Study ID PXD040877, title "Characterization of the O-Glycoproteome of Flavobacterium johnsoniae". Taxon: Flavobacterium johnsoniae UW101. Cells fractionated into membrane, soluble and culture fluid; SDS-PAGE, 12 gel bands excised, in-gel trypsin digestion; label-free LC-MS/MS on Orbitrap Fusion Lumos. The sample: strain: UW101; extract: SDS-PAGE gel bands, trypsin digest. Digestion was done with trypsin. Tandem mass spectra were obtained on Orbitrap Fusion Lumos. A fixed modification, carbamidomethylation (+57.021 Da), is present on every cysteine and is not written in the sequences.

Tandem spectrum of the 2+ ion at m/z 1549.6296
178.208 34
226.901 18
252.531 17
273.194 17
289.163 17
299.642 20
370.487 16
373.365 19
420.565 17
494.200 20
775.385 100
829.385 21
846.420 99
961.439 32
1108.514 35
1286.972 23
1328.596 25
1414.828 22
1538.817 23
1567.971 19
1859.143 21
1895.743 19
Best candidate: ENQSAYFAGEYM[Oxidation]M[Oxidation]TDGYFDAPQNFNR
Probability: 60%
Measured neutral mass: 3097.245 Da
Identified fragments:
| m/z | ion |
|---|---|
| 289.163 | y2 |
| 775.385 | y6 |
| 829.385 | y7-17 |
| 846.420 | y7 |
| 961.439 | y8 |
| 1108.514 | y9 |
| 1328.596 | y11 |